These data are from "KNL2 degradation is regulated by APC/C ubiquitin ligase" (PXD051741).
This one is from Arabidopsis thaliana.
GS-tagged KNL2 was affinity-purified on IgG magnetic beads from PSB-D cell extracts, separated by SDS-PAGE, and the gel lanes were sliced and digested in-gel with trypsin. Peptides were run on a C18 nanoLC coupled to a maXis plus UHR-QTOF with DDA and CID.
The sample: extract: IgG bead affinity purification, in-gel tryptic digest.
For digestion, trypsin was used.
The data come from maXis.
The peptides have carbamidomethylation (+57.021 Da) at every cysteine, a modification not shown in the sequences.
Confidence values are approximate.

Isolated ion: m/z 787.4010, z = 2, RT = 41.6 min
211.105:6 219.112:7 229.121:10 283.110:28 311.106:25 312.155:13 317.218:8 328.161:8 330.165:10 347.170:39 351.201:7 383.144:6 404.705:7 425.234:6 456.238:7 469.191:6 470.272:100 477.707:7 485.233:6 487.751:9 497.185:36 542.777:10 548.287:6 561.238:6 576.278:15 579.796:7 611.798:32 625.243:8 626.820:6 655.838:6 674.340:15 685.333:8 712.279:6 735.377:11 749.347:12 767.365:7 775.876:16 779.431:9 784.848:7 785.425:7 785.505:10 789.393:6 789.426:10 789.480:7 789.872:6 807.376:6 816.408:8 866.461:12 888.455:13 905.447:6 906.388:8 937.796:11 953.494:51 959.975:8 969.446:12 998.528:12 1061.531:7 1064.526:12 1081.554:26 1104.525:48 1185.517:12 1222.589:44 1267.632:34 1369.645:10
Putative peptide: (pyro)-QLVDHVNVTDPPTR
Conf.: 0.90
Close rivals: nothing close
Modifications: cyclisation to pyroglutamate on the N-terminus
Elemental formula: C68H108N20O23
Precursor mass error: -1.4 ppm
Share of listed intensity explained: 22%
Bond coverage: 4 of 13
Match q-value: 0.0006
Measured neutral mass: 1572.787 Da
Stretches of unproven order: Q1-H5, V6-N7, T9-D10, P11-R14
Fragment matches: y4 470.272; b10 1104.525; b5 576.278; b8 888.455; y9 998.528; y7 785.425; a5 548.287; b7 789.393